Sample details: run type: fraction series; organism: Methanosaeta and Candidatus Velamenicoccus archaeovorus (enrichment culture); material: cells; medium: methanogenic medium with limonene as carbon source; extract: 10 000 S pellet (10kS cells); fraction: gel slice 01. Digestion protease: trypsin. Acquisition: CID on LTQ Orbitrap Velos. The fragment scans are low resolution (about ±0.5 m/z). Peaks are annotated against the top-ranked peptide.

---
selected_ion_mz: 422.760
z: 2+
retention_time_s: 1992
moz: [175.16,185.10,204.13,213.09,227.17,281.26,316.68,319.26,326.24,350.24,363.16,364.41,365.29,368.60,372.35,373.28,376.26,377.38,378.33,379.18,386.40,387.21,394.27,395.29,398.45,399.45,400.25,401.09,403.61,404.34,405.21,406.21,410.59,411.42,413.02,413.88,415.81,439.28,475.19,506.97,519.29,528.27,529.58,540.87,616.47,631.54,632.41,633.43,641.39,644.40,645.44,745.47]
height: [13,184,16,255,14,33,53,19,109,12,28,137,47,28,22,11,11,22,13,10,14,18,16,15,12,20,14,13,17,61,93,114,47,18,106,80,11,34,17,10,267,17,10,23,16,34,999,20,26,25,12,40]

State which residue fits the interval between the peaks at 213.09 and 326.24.
Here the gap is 113.15, a match for leucine or isoleucine (L/I) with its residue mass of 113.08.

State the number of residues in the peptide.
A total of 8 residues.

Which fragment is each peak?
ion	m/z
y4	406.21
y5 +L	519.29
y6 +I	632.41
y6^2	316.68
y7 +L	745.47
b2 +VL	213.09
b3 +I	326.24
b4 +L	439.28
b6 +SD	641.39
y7-H2O^2	364.41
a2	185.10
y6 13C	633.43

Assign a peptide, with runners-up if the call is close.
{"VLILSDGK": "99%"}

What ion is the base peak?
m/z 632.41 = y6; the last 6 residues (ILSDGK), charge 1+.